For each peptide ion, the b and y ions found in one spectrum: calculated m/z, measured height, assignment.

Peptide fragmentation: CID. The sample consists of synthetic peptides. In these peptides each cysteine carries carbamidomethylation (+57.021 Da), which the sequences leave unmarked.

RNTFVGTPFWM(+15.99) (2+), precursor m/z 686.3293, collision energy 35
271.151,0.02 [b2+] | 352.133,0.11 [y2+] | 372.199,0.01 [b3+]
499.201,0.02 [y3+] | 519.267,0.11 [b4+] | 596.254,1.00 [y4+]
603.806,0.08 [b10++] | 618.336,0.39 [b5+] | 675.357,0.04 [b6+]
697.301,0.03 [y5+] | 754.323,0.23 [y6+] | 776.405,0.86 [b7+]
853.391,0.09 [y7+] | 1000.460,0.01 [y8+] | 1020.526,0.16 [b9+]
1206.605,0.15 [b10+]

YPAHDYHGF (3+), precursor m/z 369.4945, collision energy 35
166.086,0.05 [y1+] | 223.108,0.03 [y2+] | 235.113,0.03 [b4++]
360.167,0.12 [y3+] | 388.162,0.03 [y6++] | 423.680,0.13 [y7++]
442.688,0.03 [b7++] | 471.199,0.05 [b8++] | 472.206,1.00 [y8++]
523.230,0.02 [y4+] | 638.257,0.02 [y5+]

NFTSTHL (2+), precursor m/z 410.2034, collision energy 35
132.102,0.04 [y1+] | 262.119,0.47 [b2+] | 269.161,0.01 [y2+]
344.656,0.05 [b6++] | 353.182,0.05 [y6++] | 363.166,0.07 [b3+]
370.208,0.03 [y3+] | 457.241,0.18 [y4+] | 558.288,1.00 [y5+]
688.305,0.02 [b6+] | 705.357,0.02 [y6+]

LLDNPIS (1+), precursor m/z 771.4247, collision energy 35
227.175,0.03 [b2+] | 316.187,0.24 [y3+] | 342.202,0.04 [b3+]
430.230,0.14 [y4+] | 456.245,0.45 [b4+] | 545.257,0.09 [y5+]
553.298,0.30 [b5+] | 658.341,0.13 [y6+] | 666.382,1.00 [b6+]

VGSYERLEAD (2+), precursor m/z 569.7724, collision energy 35
205.082,0.21 [y2+] | 244.129,0.04 [b3+] | 334.124,0.03 [y3+]
403.214,0.03 [b7++] | 407.193,0.02 [b4+] | 447.209,0.07 [y4+]
448.211,0.04 [y7++] | 467.735,0.25 [b8++] | 491.727,0.23 [y8++]
503.254,1.00 [b9++] | 520.238,0.15 [y9++] | 536.235,0.07 [b5+]
603.310,0.16 [y5+] | 692.336,0.12 [b6+] | 732.352,0.23 [y6+]
805.420,0.22 [b7+] | 895.416,0.11 [y7+] | 934.463,0.73 [b8+]
982.448,0.19 [y8+] | 1005.500,0.06 [b9+] | 1039.469,0.09 [y9+]

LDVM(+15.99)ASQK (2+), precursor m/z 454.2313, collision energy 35
147.113,0.08 [y1+] | 229.118,0.43 [b2+] | 275.171,0.05 [y2+]
328.187,0.11 [b3+] | 340.176,0.62 [y6++] | 362.203,0.24 [y3+]
397.689,0.08 [y7++] | 433.241,0.47 [y4+] | 475.222,0.14 [b4+]
546.259,0.13 [b5+] | 580.276,0.54 [y5+] | 633.291,0.05 [b6+]
679.344,1.00 [y6+] | 761.350,0.13 [b7+] | 794.371,0.29 [y7+]

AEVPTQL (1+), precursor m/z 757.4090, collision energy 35
260.160,0.03 [y2+] | 361.208,0.02 [y3+] | 458.261,1.00 [y4+]
498.256,0.02 [b5+] | 557.329,0.12 [y5+] | 626.314,0.27 [b6+]

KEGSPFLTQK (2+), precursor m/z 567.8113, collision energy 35
258.145,0.12 [b2+] | 275.171,0.04 [y2+] | 315.166,0.04 [b3+]
367.216,0.08 [y6++] | 376.219,0.25 [y3+] | 402.198,0.20 [b4+]
430.729,0.06 [b8++] | 439.243,0.08 [y8++] | 489.303,0.10 [y4+]
494.759,0.06 [b9++] | 499.251,0.04 [b5+] | 503.764,0.08 [y9++]
636.372,0.04 [y5+] | 646.320,0.08 [b6+] | 733.424,0.57 [y6+]
759.404,0.25 [b7+] | 820.456,0.08 [y7+] | 860.451,0.18 [b8+]
877.478,0.76 [y8+] | 988.510,0.29 [b9+] | 1006.520,1.00 [y9+]

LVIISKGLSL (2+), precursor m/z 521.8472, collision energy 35
213.160,0.34 [b2+] | 219.134,0.10 [y2+] | 326.244,0.19 [b3+]
327.731,0.03 [b6++] | 389.239,0.04 [y4+] | 412.784,0.05 [b8++]
415.771,0.29 [y8++] | 439.328,0.12 [b4+] | 456.300,0.18 [b9++]
465.305,0.05 [y9++] | 517.334,0.01 [y5+] | 604.366,0.38 [y6+]
654.455,0.06 [b6+] | 711.476,0.01 [b7+] | 717.451,0.49 [y7+]
824.560,0.23 [b8+] | 830.535,1.00 [y8+] | 911.592,0.11 [b9+]
929.603,0.03 [y9+]

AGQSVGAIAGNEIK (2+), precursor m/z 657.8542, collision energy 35
257.124,0.04 [b3+] | 260.197,0.02 [y2+] | 344.156,0.03 [b4+]
389.239,0.02 [y3+] | 408.235,0.08 [y8++] | 443.225,0.15 [b5+]
486.280,0.01 [y10++] | 500.246,0.02 [b6+] | 503.282,0.08 [y4+]
560.304,0.38 [y5+] | 571.283,0.07 [b7+] | 593.825,0.05 [y12++]
622.336,0.02 [y13++] | 631.341,0.37 [y6+] | 684.367,0.11 [b8+]
744.425,0.19 [y7+] | 755.405,0.19 [b9+] | 812.426,0.03 [b10+]
815.462,0.12 [y8+] | 872.484,1.00 [y9+] | 926.469,0.02 [b11+]
971.552,0.09 [y10+] | 1055.512,0.05 [b12+] | 1058.584,0.09 [y11+]
1168.596,0.11 [b13+]